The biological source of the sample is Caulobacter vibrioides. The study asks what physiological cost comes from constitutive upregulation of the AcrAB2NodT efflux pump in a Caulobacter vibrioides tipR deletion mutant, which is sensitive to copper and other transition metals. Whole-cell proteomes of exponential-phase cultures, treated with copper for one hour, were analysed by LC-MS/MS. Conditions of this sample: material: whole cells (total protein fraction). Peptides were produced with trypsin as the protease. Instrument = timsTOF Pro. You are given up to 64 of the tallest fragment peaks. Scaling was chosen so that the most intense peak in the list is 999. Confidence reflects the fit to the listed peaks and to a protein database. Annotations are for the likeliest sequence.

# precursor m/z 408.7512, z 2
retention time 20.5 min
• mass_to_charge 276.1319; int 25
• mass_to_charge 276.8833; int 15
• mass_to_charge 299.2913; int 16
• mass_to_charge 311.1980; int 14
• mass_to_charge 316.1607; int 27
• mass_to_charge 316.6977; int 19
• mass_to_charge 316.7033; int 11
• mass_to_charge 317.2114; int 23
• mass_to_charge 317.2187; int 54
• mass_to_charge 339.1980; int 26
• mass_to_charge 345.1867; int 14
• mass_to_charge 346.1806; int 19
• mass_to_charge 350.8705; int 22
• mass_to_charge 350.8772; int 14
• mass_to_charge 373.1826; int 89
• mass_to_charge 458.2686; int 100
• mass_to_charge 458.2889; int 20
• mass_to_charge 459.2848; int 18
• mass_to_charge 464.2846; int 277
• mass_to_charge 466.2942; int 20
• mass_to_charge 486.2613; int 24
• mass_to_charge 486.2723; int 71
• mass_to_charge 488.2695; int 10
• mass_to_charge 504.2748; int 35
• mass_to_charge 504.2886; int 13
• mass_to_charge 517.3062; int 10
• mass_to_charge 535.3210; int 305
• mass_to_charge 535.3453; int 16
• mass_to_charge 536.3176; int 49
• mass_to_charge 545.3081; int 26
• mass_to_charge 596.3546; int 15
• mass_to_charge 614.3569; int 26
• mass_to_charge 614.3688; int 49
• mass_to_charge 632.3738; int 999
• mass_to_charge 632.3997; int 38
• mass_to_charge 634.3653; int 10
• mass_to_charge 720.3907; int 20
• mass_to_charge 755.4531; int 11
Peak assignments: 632.3738 y6 | 535.3210 y5 | 464.2846 y4 | 373.1826 int. PAFG | 486.2723 int. PAFGL | 317.2187 y3 | 276.1319 int. AFG
Interpretation: ALPAFGLK, almost certain
Chemical formula: C40H65N9O9 | Monoisotopic mass: 815.4905 Da | Precursor mass error: -3.3 ppm | Explained intensity: 71% | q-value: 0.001 | Protein's organism: Caulobacter vibrioides | Precursor neutral mass: 815.488 Da